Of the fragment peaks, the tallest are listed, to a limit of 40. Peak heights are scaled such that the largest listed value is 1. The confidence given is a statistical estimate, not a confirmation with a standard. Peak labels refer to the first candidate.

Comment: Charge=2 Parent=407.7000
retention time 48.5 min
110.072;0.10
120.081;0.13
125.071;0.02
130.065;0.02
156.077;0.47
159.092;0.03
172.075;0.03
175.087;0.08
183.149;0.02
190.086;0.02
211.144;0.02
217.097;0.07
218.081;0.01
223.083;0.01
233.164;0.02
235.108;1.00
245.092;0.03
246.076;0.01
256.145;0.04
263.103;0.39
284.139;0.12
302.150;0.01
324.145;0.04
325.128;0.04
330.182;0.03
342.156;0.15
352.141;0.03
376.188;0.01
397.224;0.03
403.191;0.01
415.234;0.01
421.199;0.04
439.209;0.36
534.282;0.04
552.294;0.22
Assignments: 156.077 = y1, 342.156 = y2, 439.209 = y3, 552.294 = y4, 263.103 = b2, 376.188 = b3, 324.145 = y2-18, 421.199 = y3-18, 534.282 = y4-18, 245.092 = b2-18, 235.108 = a2, 183.149 = internal LP-28, 211.144 = internal LP, 256.145 = internal PW-28, 284.139 = internal PW, 397.224 = internal LPW, 110.072 = H immonium, 120.081 = F immonium, 159.092 = W immonium
Best candidate: DFLPWH (confidence 90%)
Mods: none
Chemical formula: C41H51N9O9
Calculated mass: 813.3810 Da
Mass error: +5.5 ppm
Matched intensity: 89%
Backbone bonds with an ion: 4 of 5
Protein match: Thyrotropin-releasing hormone-degrading ectoenzyme (TRHDE, Q9UKU6)
Residues whose order the peaks leave open: D1-F2

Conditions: The sample was obtained from Homo sapiens. Frag. method: HCD.